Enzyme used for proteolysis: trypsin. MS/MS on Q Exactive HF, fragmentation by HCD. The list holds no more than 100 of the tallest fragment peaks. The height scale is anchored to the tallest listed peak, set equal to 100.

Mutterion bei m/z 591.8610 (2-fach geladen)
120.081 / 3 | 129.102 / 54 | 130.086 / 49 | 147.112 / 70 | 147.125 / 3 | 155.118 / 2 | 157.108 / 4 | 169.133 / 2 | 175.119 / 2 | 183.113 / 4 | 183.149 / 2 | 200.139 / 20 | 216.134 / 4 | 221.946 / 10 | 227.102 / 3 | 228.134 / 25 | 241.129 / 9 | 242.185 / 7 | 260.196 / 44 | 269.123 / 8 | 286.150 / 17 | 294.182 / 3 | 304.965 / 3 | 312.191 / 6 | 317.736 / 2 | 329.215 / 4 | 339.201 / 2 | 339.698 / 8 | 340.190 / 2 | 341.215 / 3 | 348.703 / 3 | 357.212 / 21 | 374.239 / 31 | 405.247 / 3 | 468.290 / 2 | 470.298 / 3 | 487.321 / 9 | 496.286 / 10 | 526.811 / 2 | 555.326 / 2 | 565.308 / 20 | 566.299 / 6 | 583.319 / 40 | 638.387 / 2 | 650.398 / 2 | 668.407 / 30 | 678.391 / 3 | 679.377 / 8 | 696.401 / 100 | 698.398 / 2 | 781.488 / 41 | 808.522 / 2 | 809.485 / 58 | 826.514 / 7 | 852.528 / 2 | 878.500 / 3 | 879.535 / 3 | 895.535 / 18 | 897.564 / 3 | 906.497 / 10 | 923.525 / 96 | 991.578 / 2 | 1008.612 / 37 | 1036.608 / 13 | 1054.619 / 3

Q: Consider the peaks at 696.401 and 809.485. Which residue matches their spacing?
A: Subtraction gives 113.084, which matches the residue mass of leucine or isoleucine (L/I) (113.084).

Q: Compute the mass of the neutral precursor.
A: (m/z − 1.00728) × 2 = 1181.707 Da.

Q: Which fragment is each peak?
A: 147.112 is y1 +K | 260.196 is y2 +L | 374.239 is y3 +N | 487.321 is y4 +I | 897.564 is y8 | 286.150 is b2 +RE | 496.286 is b4 +PL | 583.319 is b5 +S | 696.401 is b6 +L | 348.703 is b6++ | 809.485 is b7 +I | 405.247 is b7++ | 923.525 is b8 +N | 1036.608 is b9 +L | 129.102 is y1-H2O | 130.086 is y1-NH3 | 242.185 is y2-H2O | 357.212 is y3-NH3 | 470.298 is y4-NH3 | 1008.612 is y9-H2O | 269.123 is b2-NH3 | 565.308 is b5-H2O | 678.391 is b6-H2O | 679.377 is b6-NH3 | 339.698 is b6-H2O++ | 340.190 is b6-NH3++ | 906.497 is b8-NH3 | 468.290 is a4 | 555.326 is a5 | 668.407 is a6 | 781.488 is a7 | 895.535 is a8 | 200.139 is internal-IN-CO | 227.102 is internal-EP | 228.134 is internal-IN | 341.215 is internal-LIN | 638.387 is internal-PLSLIN

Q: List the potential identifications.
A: REPLSLINLK
Conf.: firm
Also possible: none

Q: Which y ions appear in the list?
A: y1, y2, y3, y4 and y8.

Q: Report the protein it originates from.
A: Serine/threonine-protein phosphatase PGAM5, mitochondrial (Pgam5, Q8BX10), residues 64 to 73.

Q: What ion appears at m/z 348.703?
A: The signal at m/z 348.703 is annotated b6++: the first 6 residues (REPLSL), charge 2+.

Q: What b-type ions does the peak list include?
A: b2, b4, b5, b6, b7, b8 and b9.